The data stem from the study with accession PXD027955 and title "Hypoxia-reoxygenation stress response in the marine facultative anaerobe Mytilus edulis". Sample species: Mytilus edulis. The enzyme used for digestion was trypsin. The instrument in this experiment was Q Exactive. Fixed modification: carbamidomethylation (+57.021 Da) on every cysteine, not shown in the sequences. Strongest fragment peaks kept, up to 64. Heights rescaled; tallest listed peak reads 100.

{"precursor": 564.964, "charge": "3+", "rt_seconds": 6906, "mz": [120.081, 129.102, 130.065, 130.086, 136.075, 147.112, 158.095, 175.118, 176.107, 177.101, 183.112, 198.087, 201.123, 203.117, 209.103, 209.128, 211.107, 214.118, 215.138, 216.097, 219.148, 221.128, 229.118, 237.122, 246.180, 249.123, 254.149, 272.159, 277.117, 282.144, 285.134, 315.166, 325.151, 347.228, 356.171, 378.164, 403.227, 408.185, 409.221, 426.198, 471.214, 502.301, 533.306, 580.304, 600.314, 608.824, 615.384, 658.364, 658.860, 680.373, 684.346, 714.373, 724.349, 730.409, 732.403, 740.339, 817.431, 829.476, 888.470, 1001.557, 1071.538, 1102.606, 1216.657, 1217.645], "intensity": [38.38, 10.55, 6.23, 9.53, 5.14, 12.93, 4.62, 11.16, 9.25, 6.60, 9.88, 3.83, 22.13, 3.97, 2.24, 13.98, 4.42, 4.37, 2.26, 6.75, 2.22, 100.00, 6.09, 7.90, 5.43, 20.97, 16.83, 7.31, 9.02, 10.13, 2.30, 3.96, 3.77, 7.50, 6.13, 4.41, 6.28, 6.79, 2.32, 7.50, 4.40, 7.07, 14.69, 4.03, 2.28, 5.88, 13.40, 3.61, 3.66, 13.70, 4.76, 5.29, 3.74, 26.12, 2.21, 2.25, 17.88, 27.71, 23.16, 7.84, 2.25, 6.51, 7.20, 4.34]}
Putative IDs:
  TFEVNTLAHFWTVK, 99%
Mods: none | Chemical formula: C81H117N19O21 | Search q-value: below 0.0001 | Observed mass: 1691.870 Da | Stretches of unproven order: T1-F2
Ion assignments:
a2 221.128
imm(F) 120.081
y7 888.470
int TV 201.123
b2 249.123
y6 817.431
y4 533.306
y5 680.373
y1 147.112
y1-H2O 129.102
int TV-H2O 183.112
y1-NH3 130.086
int FE 277.117
y8 1001.557
y3 347.228
y10 1216.657
int NT 216.097
y9 1102.606
int AHF 356.171
int EV 229.118
y10++ 608.824
y2 246.180
y12-NH3++ 714.373
int EV-H2O 211.107
b3 378.164
int HFW 471.214
int VN 214.118
int VNT 315.166
int NT-H2O 198.087
b12++ 724.349
y11++ M+1 658.860
y11++ 658.364
y6++ 409.221
int HF 285.134
y10-NH3++ 600.314
int TL 215.138
int AH 209.103